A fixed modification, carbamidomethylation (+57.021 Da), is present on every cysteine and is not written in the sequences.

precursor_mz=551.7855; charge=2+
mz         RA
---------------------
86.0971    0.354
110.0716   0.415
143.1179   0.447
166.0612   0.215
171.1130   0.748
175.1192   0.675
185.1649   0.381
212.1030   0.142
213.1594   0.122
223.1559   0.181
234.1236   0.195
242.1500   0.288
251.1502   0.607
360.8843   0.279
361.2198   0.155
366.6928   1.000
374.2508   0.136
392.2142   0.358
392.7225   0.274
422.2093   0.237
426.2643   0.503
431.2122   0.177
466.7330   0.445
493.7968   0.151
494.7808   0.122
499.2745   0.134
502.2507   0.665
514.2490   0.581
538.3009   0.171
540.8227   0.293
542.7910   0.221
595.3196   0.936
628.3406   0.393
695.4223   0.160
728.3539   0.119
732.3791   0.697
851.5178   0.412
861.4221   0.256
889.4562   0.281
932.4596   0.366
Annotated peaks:
366.6928,y6++
595.3196,y5
171.1130,b2
732.3791,y6
175.1192,y1
502.2507,y9++
143.1179,a2
466.7330,y8++
110.0716,imm. H
932.4596,y8
242.1500,b3
861.4221,y7
422.2093,y7-H2O++
431.2122,y7++
538.3009,y4
Possible identities: {"VAAEHGYTVR": "99%"}
Modifications: none
Share of listed intensity explained: 53%
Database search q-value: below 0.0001
Organism: Frankia alni
Precursor neutral mass: 1101.556 Da

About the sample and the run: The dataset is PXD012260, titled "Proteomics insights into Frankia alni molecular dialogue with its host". organism=Frankia alni ACN14a. Recorded for this sample: strain: ACN14a. Protein digestion was performed with trypsin. These spectra were measured on Q Exactive.